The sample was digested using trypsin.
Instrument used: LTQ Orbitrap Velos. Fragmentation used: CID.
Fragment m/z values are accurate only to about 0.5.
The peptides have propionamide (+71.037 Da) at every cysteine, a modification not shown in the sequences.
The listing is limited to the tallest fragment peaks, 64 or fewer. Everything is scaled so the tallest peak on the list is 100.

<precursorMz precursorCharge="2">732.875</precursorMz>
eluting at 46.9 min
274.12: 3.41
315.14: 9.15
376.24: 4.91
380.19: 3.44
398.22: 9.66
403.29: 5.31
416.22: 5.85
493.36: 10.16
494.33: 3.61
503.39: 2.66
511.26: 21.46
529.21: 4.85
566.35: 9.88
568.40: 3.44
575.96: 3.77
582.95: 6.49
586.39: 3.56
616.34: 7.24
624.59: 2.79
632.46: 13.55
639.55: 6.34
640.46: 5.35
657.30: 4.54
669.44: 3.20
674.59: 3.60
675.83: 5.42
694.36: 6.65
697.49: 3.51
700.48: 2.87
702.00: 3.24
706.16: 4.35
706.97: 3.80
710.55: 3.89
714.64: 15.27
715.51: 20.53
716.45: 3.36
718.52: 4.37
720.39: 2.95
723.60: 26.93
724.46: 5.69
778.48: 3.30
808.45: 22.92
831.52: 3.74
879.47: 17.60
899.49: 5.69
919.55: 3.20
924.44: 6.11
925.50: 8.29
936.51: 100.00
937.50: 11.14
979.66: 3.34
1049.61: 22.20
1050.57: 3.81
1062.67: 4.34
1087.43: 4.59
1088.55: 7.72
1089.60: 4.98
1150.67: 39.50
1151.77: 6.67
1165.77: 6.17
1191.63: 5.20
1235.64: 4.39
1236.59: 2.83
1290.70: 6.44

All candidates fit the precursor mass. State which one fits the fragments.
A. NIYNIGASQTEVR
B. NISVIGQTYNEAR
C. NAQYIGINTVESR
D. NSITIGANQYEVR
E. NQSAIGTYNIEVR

Answer: D (NSITIGANQYEVR). Matches (b and y ions) = 7 for A, 5 for B, 6 for C, 21 for D and 7 for E.

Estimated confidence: 99%
Fragment ions:
* 274.12 = y_2
* 315.14 = b_3
* 398.22 = b_4-H2O
* 403.29 = y_3
* 416.22 = b_4
* 511.26 = b_5-H2O
* 529.21 = b_5
* 566.35 = y_4
* 568.40 = b_6-H2O
* 575.96 = y_10²⁺
* 586.39 = b_6
* 632.46 = y_11²⁺
* 657.30 = b_7
* 694.36 = y_5
* 808.45 = y_6
* 879.47 = y_7
* 899.49 = b_9
* 919.55 = y_8-NH3
* 936.51 = y_8
* 937.50 = y_8 iso1
* 1049.61 = y_9
* 1050.57 = y_9 iso1
* 1062.67 = b_10
* 1150.67 = y_10
* 1151.77 = y_10 iso1
* 1191.63 = b_11
* 1290.70 = b_12